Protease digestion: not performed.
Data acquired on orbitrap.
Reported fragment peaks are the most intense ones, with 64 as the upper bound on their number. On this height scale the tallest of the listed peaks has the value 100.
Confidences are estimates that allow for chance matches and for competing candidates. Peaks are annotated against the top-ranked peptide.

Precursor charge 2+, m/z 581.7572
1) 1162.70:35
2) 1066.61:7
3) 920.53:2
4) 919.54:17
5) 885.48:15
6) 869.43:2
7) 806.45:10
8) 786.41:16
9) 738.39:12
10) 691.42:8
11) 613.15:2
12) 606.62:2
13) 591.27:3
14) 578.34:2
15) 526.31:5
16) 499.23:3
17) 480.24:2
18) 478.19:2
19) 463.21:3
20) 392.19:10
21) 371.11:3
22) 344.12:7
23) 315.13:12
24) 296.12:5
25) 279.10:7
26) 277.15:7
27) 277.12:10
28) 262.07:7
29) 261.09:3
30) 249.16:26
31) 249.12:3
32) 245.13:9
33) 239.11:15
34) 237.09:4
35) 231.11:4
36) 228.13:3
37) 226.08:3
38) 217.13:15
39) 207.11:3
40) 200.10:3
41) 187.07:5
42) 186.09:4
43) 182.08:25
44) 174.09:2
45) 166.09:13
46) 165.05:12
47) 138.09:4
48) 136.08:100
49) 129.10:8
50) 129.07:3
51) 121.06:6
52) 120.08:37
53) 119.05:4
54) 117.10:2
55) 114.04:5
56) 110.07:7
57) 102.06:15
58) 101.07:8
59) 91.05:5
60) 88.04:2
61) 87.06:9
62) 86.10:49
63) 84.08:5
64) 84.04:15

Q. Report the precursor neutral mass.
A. A neutral mass of 1161.500 Da follows from (m/z − 1.00728) × 2.

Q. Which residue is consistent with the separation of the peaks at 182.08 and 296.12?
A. The spacing comes out at 114.04. That corresponds to asparagine (N), residue mass 114.04.

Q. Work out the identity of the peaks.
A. 182.08 is y1 +Y, 296.12 is y2 +N, 277.15 is b2 +YI, 392.19 is b3 +D, 463.21 is b4 +A, 591.27 is b5 +Q, 279.10 is y2-NH3, 249.16 is a2, 187.07 is int. DA, 200.10 is int. AQ, 249.12 is int. FE-CO, 277.12 is int. FE, 315.13 is int. DAQ, 84.04 is immonium E-H2O, 86.10 is immonium L/I, 87.06 is immonium N, 88.04 is immonium D, 101.07 is immonium Q, 102.06 is immonium E, 120.08 is immonium F, 136.08 is immonium Y

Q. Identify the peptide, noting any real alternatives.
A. YIDAQFENY 99%
Likely interfering peptide: PFLDIQKRF (2+, m/z 582.33): 166.09 is y1, 245.13 is b2, 578.34 is y4, 691.42 is y5, 806.45 is y6, 919.54 is y7, 1066.61 is y8